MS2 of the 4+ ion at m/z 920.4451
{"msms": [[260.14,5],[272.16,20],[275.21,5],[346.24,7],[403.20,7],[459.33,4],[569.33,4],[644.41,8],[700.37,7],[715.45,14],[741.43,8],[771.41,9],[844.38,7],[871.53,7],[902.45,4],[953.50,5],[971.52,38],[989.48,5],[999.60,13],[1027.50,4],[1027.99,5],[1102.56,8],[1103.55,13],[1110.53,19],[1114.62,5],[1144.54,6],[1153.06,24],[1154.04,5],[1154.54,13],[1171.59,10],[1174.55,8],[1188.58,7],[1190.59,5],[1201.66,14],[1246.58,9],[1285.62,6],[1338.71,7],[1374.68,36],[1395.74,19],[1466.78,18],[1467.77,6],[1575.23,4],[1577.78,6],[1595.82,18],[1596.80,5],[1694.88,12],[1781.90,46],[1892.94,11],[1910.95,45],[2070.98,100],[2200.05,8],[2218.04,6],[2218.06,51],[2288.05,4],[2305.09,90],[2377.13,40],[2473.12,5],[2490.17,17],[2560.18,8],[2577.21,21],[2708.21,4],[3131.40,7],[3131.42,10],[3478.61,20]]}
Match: SIAMKPITEMSNASFC[Carbamidomethyl]ESVEAGHSDQGVAGQIAKK
Estimated probability: 0.99
Molecular formula: C154H252N44O54S3 | Theoretical neutral mass: 3677.7488 Da | Precursor error: +0.7 ppm | Bonds covered: 27 of 34 | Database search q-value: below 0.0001 | Protein match: 3'(2'),5'-bisphosphate nucleotidase (SMACR_00652, A0A8S8ZY43) | Location: 297-331 | Organism: Sordaria macrospora | Precursor neutral mass: 3677.751 Da | Order taken from the database: S1-I2, K5-I7, T8-E9, G27-V28, G30-Q31
Annotated peaks:
260.14  internal MK
272.16  b3
275.21  y2
346.24  y3
403.20  b4
459.33  y4
644.41  y6
715.45  y7
741.43  b7
871.53  y9
971.52  b9
999.60  y10
1027.50  y20-17^2
1102.56  b10
1114.62  y11
1144.54  y22-17^2
1153.06  y22^2
1171.59  b11-18
1188.58  y23^2
1201.66  y12
1285.62  b12-18
1338.71  y13
1374.68  b13
1395.74  y14
1466.78  y15
1577.78  y16-18
1595.82  y16
1694.88  y17
1781.90  y18
1892.94  y19-18
1910.95  y19
2070.98  y20
2200.05  y21-18
2218.06  y21
2288.05  y22-17
2305.09  y22
2473.12  y24-17
2490.17  y24
2560.18  y25-17
2577.21  y25
2708.21  y26
3131.42  y30-17
3478.61  y33

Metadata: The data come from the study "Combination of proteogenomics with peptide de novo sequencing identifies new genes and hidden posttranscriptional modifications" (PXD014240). The sample comes from Sordaria macrospora. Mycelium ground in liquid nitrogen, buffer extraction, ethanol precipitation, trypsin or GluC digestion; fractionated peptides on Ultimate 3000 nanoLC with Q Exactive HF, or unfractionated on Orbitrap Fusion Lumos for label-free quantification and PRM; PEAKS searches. Cleaved with trypsin.